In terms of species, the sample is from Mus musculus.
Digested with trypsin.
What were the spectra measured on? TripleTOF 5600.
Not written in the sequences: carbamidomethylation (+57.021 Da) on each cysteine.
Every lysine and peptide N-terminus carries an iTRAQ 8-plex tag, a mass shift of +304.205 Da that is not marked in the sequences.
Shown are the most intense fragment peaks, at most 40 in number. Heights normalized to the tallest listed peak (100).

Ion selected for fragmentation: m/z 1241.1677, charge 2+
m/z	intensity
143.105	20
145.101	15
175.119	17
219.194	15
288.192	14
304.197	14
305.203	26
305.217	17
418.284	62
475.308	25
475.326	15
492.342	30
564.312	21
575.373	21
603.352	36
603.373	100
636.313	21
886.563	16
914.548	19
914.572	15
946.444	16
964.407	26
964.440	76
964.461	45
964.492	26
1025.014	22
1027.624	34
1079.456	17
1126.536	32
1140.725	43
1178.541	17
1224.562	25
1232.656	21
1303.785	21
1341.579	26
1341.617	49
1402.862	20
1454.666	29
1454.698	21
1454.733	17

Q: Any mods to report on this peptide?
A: No, none.

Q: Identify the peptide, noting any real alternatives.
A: IGQPTLLLYVDAGAETMTQR, 99%

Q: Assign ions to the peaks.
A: 603.373 b3 | 1341.617 y12 | 964.461 y9 | 1140.725 b8 | 575.373 a3 | 636.313 y5 | 1232.656 p-NH3++ | 1303.785 b9 | 1454.698 y13 | 1402.862 b10 | 175.119 y1 | 1178.541 y11 | 886.563 a6 | 946.444 y9-H2O | 475.326 b2 | 914.572 b6

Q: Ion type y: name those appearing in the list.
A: y1, y5, y9, y11, y12 and y13.

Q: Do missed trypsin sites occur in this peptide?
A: No.

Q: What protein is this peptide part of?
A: Adenylate kinase isoenzyme 1 (Ak1, Q9R0Y5), residues 109 to 128.

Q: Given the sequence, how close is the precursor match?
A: Taking 1241.1699 as the calculated m/z, the error equals -1.7 ppm.